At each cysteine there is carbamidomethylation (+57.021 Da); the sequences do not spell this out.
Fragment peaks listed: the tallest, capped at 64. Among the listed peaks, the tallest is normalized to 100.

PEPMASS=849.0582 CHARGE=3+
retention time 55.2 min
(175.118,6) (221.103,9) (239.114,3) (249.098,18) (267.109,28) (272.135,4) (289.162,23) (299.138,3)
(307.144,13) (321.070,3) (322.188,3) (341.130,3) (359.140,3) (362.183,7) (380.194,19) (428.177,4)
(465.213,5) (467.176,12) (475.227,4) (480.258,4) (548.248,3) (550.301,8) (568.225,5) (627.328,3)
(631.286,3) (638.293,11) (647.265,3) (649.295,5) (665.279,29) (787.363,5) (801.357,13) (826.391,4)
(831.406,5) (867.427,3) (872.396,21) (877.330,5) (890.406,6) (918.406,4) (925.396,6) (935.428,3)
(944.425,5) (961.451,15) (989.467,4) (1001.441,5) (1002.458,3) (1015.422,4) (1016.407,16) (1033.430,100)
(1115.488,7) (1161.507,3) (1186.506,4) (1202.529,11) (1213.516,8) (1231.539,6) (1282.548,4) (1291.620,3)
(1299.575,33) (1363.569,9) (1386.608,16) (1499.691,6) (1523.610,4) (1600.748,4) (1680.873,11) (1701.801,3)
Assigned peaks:
175.118 y(1)
289.162 y(2)
475.227 y(4)
638.293 y(5)
801.357 y(6)
872.396 y(7)
1001.441 y(8)
1115.488 y(9)
1202.529 y(10)
1299.575 y(11)
1386.608 y(12)
1499.691 y(13)
1600.748 y(14)
1701.801 y(15)
267.109 b(2)
380.194 b(3)
272.135 y(2)-NH3
428.177 y(7)-NH3^2+
1282.548 y(11)-NH3
249.098 b(2)-H2O
362.183 b(3)-H2O
826.391 b(7)-H2O
239.114 a(2)
299.138 int. PSN
465.213 int. PTEH
Suggested sequence: EHLPTEHTTLSPSNEAYYADNR
How sure: very high, 99%
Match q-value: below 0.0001
Precursor neutral mass: 2544.153 Da
Order taken from the database: E1-H2, P4-H7, A19-D20

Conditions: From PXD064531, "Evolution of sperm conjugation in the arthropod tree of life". Sample details: organism: Cuerna striata; material: spermatostyles (pooled from several males); extract: SDS-PAGE gel slice, in-gel tryptic digest; fraction: gel slice 3. The peptides come from proteins digested with trypsin. Data acquired on Orbitrap Fusion Lumos.